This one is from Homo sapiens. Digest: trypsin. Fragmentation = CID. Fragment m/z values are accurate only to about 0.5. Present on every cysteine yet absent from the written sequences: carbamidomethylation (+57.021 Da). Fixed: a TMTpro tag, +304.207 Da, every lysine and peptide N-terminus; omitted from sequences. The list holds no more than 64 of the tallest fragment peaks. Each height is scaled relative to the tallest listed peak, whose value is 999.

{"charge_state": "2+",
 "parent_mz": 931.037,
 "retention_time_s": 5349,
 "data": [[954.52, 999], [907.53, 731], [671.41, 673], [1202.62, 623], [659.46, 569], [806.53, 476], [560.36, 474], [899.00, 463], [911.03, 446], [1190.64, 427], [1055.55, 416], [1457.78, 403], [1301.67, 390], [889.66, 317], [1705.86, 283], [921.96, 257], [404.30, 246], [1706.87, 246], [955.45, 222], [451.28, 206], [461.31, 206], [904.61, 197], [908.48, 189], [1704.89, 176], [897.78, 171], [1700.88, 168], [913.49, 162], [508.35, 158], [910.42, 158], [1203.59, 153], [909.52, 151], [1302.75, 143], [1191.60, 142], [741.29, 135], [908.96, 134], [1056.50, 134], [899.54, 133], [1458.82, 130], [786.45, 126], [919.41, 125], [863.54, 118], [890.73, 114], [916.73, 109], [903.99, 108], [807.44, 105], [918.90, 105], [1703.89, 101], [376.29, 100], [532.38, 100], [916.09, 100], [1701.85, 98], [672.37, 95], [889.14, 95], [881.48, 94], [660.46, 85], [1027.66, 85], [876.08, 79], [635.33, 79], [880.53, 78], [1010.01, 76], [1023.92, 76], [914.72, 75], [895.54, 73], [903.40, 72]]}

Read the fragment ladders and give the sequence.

Precursor neutral mass is 1860.059 Da (m/z 931.037, charge state 2+).

y series read C-terminus first; origin at water plus a proton (19.018):
y1 451.28: +432.26 = K(+304.21)
y2 508.35: +57.07 = G
y3 671.41: +163.06 = Y
y4 786.45: +115.04 = D
y6 954.52: +168.07 = possibly A + P (order not shown)
y7 1055.55: +101.03 = T
y8 1202.62: +147.07 = F
y9 1301.67: +99.05 = V
y ion 1457.78: +156.11 = possibly R, or G + V (order not shown)
Taking the last y ion from MH+ leaves 403.29 = V with the terminal +304.21

b series, read from the N-terminus, beginning at a proton (1.007):
b1 404.30: +403.29 = V with the terminal +304.21
b2 461.31: +57.01 = G
b3 560.36: +99.05 = V
b4 659.46: +99.10 = V
b5 806.53: +147.07 = F
b6 907.53: +101.00 = T
b ion 1190.64: +283.11 = possibly P + W (order not shown)
(MH+ - H2O) less the final b ion: 652.42 = a gap, left open

That gives VGVVFT<168.07>DYGK; these steps do not settle the rest.

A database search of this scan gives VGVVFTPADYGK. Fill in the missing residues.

The gap of 168.07 is PA, calculated 168.090.
The peptide's calculated mass is 1860.064 Da.

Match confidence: firm
Marked peaks: y(1) +K at 451.28, y(2) +G at 508.35, y(3) +Y at 671.41, y(4) +D at 786.45, y(6) +PA at 954.52, y(7) +T at 1055.55, y(8) +F at 1202.62, y(9) +V at 1301.67, y(11) +GV at 1457.78, b(1) +V at 404.30, b(2) +G at 461.31, b(3) +V at 560.36, b(4) +V at 659.46, b(5) +F at 806.53, b(6) +T at 907.53, b(9) +PAD at 1190.64, a(1) at 376.29, a(3) at 532.38, precursor-H2O++ at 921.96, b(4) M+1 at 660.46, y(3) M+1 at 672.37, b(5) M+1 at 807.44, b(6) M+1 at 908.48, y(6) M+1 at 955.45, y(7) M+1 at 1056.50, b(9) M+1 at 1191.60, y(8) M+1 at 1203.59, y(9) M+1 at 1302.75, y(11) M+1 at 1458.82